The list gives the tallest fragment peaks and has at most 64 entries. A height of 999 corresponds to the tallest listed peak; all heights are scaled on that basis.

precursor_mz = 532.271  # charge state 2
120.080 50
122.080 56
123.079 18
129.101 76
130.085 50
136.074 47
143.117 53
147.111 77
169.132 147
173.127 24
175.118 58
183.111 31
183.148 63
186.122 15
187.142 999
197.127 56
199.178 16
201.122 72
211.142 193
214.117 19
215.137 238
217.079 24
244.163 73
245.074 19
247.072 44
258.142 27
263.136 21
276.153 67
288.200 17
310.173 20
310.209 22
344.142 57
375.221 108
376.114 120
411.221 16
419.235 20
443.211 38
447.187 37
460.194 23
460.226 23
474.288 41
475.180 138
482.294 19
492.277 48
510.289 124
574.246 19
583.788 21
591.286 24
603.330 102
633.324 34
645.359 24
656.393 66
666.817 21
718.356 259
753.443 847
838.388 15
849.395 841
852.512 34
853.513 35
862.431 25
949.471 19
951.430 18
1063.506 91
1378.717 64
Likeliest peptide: TLMDEVVEK
Confidence in the match: confident
Next best: none
Mods: none
Chemical formula: C45H78N10O17S
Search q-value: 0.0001
Order taken from the database: T1-L2
Explained peaks: 129.101 -> y1-H2O | 130.085 -> y1-NH3 | 147.111 -> y1 | 187.142 -> a2 | 197.127 -> b2-H2O | 215.137 -> b2 | 217.079 -> int. DE-CO | 245.074 -> int. DE | 247.072 -> int. MD | 258.142 -> y2-H2O | 276.153 -> y2 | 344.142 -> int. DEV | 375.221 -> y3 | 376.114 -> int. MDE | 443.211 -> int. DEVV | 474.288 -> y4 | 475.180 -> int. MDEV | 603.330 -> y5 | 718.356 -> y6 | 849.395 -> y7

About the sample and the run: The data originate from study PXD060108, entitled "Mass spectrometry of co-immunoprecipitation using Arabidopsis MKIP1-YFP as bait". Source species: Arabidopsis thaliana. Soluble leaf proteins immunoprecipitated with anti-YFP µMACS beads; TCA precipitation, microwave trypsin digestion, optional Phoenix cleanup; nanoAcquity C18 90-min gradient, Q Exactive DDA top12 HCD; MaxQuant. The sample: strain: Col-0; extract: anti-YFP co-immunoprecipitate. Digestion protease: trypsin. The instrument was Q Exactive. The peak lists were processed by MaxQuant, which moves fragments of known charge to their 1+ m/z.